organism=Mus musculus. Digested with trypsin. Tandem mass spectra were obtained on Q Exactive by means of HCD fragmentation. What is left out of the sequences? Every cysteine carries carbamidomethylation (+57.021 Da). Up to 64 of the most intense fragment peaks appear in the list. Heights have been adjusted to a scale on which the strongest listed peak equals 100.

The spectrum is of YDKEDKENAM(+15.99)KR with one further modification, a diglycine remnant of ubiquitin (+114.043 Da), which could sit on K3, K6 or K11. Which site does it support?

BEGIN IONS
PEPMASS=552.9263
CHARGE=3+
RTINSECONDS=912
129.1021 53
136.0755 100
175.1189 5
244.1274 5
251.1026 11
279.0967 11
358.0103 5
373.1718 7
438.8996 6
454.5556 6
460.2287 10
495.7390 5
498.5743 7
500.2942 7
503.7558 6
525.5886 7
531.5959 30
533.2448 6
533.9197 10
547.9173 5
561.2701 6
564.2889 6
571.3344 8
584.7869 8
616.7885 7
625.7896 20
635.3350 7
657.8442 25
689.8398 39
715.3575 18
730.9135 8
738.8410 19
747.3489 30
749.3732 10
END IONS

The evidence from y3 at 564.2889 and y5 at 749.3732 fits K11 and not K6. Localization to K11 is in line with y8++ at 561.2701, y9++ at 625.7896 and y5 at 749.3732; localization to K3 is not. The location is K11: YDKEDKENAM(+15.99)K(+114.04)R.

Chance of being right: 95%
What each peak is: y1 = 175.1189 | y3 = 564.2889 | y4 = 635.3350 | y5 = 749.3732 | y7++ = 503.7558 | y8++ = 561.2701 | y9++ = 625.7896 | y10++ = 689.8398 | y10+++ = 460.2287 | y11++ = 747.3489 | y11+++ = 498.5743 | b2 = 279.0967 | y3-CH4SO = 500.2942 | y9-H2O++ = 616.7885 | y10-CH4SO++ = 657.8442 | y11-CH4SO++ = 715.3575 | y11-NH3++ = 738.8410 | a2 = 251.1026 | precursor-CH4SO+++ = 531.5959 | int(DK) = 244.1274 | int(DKE) = 373.1718 | immonium Y = 136.0755